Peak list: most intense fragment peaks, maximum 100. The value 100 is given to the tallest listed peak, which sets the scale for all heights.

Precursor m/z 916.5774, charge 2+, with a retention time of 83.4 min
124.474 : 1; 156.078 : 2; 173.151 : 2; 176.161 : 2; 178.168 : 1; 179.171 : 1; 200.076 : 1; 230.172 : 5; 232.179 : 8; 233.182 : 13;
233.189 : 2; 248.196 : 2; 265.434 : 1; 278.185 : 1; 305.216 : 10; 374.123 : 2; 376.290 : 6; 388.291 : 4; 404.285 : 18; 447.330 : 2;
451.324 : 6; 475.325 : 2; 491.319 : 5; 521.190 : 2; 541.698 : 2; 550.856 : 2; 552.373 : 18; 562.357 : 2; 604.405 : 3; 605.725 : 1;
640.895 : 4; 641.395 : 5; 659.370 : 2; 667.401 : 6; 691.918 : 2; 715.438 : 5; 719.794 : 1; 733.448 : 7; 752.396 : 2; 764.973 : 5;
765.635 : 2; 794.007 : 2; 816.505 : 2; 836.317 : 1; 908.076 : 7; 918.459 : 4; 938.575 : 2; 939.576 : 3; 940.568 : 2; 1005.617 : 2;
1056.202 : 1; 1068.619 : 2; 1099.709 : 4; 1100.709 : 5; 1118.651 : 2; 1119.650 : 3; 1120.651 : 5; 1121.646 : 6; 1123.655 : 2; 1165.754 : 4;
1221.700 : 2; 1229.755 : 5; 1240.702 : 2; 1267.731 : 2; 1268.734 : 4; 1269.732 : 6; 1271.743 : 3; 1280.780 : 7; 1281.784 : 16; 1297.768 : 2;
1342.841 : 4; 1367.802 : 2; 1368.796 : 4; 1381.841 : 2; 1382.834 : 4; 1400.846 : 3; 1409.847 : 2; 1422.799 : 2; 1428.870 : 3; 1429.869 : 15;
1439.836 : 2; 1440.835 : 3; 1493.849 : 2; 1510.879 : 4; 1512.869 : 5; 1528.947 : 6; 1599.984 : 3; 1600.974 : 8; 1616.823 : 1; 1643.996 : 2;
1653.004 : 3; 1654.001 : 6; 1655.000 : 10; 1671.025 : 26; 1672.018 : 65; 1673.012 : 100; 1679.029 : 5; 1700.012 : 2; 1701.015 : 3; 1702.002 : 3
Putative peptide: (+304.21)-VSLEK(+304.21)DTK(+304.21)
Match confidence: 0.99
PTMs: a TMTpro tag on the N-terminus, a TMTpro tag on K5 and a TMTpro tag on K8; Elemental formula: C63[13C]21H145N13[15N]6O24; Calculated mass: 1831.1236 Da; Precursor error: +9.1 ppm; Matched intensity: 21%; Backbone bonds with an ion: 7 of 7; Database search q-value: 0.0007; Source protein: Neurofilament medium polypeptide (Nefm, P08553); Residues: 688-695; Organism: Mus musculus; Precursor neutral mass: 1831.140 Da; Stretches of unproven order: none
Fragment ions: [(552.37, "y2+"), (404.29, "b1+"), (305.22, "whole tag"), (1280.78, "b6+"), (733.45, "b4+"), (376.29, "a1+"), (451.32, "y1+"), (667.40, "y3+"), (491.32, "b2+"), (715.44, "b4-H2O+"), (1100.71, "y4+ isotope"), (641.40, "b6++ isotope"), (1165.75, "b5+"), (640.90, "b6++"), (1099.71, "y4+"), (1428.87, "y7+"), (604.41, "b3+"), (1381.84, "b7+")]

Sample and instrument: Sample organism: Mus musculus. Sample details: run type: fraction series; material: hippocampus; fraction: 8. Digest: trypsin. Acquisition details: instrument Orbitrap Exploris 480, fragmentation HCD.